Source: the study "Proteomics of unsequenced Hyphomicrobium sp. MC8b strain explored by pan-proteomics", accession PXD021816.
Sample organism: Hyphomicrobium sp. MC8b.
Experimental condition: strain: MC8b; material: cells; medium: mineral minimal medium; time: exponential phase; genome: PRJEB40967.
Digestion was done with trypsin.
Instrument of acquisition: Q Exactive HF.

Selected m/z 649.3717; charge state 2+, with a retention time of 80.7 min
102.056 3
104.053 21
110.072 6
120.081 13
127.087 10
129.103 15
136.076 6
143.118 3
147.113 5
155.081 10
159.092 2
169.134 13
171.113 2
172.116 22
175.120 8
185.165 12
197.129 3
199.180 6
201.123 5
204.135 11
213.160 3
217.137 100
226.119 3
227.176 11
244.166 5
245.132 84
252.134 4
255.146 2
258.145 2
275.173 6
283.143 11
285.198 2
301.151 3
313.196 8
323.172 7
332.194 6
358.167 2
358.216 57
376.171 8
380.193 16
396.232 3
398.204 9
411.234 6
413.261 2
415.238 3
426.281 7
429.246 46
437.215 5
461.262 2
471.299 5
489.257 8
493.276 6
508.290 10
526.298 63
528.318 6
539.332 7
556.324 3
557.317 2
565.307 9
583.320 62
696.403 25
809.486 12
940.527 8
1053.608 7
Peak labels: 147.11 is y1+ +K | 204.14 is y2+ +G | 275.17 is y3+ +A | 332.19 is y4+ +G | 429.25 is y5+ +P | 526.30 is y6+ +P | 583.32 is y7+ +G | 696.40 is y8+ +L | 809.49 is y9+ +L | 940.53 is y10+ +M | 1053.61 is y11+ +L | 245.13 is b2+ +MI | 358.22 is b3+ +L | 489.26 is b4+ +M | 129.10 is y1-H2O+ | 258.15 is y3-NH3+ | 217.14 is a2+ | 461.26 is a4+ | 127.09 is internal-GP-CO | 143.12 is internal-LG-CO | 155.08 is internal-GP | 171.11 is internal-LG | 199.18 is internal-IL-CO | 226.12 is internal-PGA | 227.18 is internal-IL | 252.13 is internal-GPP | 283.14 is internal-PGAG | 323.17 is internal-PPGA | 380.19 is internal-PPGAG | 415.24 is internal-MLLG | 471.30 is internal-ILML | 104.05 is immonium M
Candidate: MILMLLGPPGAGK
Confidence in the match: high
Modifications: none
Elemental formula: C59H104N14O14S2
Monoisotopic mass: 1296.7298 Da
Share of listed intensity explained: 76%
Measured neutral mass: 1296.729 Da